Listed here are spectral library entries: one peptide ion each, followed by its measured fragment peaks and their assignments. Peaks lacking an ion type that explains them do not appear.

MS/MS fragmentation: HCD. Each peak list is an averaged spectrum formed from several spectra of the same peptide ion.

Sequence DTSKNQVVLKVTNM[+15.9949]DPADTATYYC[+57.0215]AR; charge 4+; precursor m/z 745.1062
[158.091,13] (y1-NH3)
[169.096,13] (PA internal)
[175.118,33] (y1)
[189.085,26] (a2)
[198.123,10] (SK-H2O internal)
[199.070,36] (b2-H2O)
[216.133,35] (SK internal)
[217.081,17] (b2)
[232.072,11] (C[+57.0215]A internal)
[243.107,12] (NQ internal)
[246.154,14] (y2)
[284.122,43] (DPA internal)
[324.100,13] (YC[+57.0215] internal)
[385.170,15] (PADT internal)
[389.158,34] (y3-NH3)
[406.184,38] (y3)
[552.219,10] (y4-NH3)
[569.247,95] (y4)
[674.306,33] (b6)
[732.310,73] (y5)
[733.302,26] (y5 isotope)
[773.377,16] (b7)
[833.355,100] (y6)
[904.392,29] (y7)
[985.521,12] (b9)
[987.422,15] (y8-H2O)
[1005.438,33] (y8)
[1120.474,12] (y9)
Match probability: 90%
Also possible: DTSKNQVVLKVTNMDP[+15.9949]ADTATYYC[+57.0215]AR, 10%

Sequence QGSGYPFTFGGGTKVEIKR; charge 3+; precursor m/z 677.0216
[175.118,9] (y1)
[186.086,7] (b2)
[245.126,7] (a3)
[313.113,32] (b4-NH3)
[328.168,9] (PFT-H2O internal)
[346.176,6] (PFT internal)
[475.192,9] (b5-H2O)
[522.812,12] (y10²⁺)
[646.867,30] (y12²⁺)
[671.018,35] (precursor-H2O³⁺)
[671.348,55] (precursor-NH3³⁺)
[719.300,6] (b7-H2O)
[720.402,8] (y13²⁺)
[720.897,10] (y13²⁺ isotope)
[759.919,8] (y14-H2O²⁺)
[768.926,100] (y14²⁺)
[772.503,10] (y6)
[878.963,7] (y16²⁺)
[987.586,7] (y9)
[1044.609,24] (y10)
Match probability: 99%

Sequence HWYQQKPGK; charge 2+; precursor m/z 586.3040
[84.081,12] (K-NH3 immonium)
[110.071,100] (H immonium)
[129.102,21] (y1-H2O)
[130.086,3] (y1-NH3)
[147.112,10] (y1)
[159.091,10] (W immonium)
[204.133,10] (y2)
[257.122,3] (QQ internal)
[257.158,5] (QK internal)
[283.175,6] (y3-H2O)
[292.128,5] (YQ internal)
[296.149,39] (a2)
[301.186,59] (y3)
[324.144,51] (b2)
[420.185,9] (YQQ internal)
[429.281,3] (y4)
[469.194,5] (b3-H2O)
[484.743,3] (b7²⁺)
[487.204,3] (b3)
[517.770,5] (y8²⁺)
[548.282,3] (YQQK internal)
[577.293,4] (precursor-H2O²⁺)
[577.786,7] (precursor-NH3²⁺)
[685.395,4] (y6)
[743.317,5] (b5)
[848.459,28] (y7)
[871.419,9] (b6)
[1034.524,15] (y8)
Match probability: 99%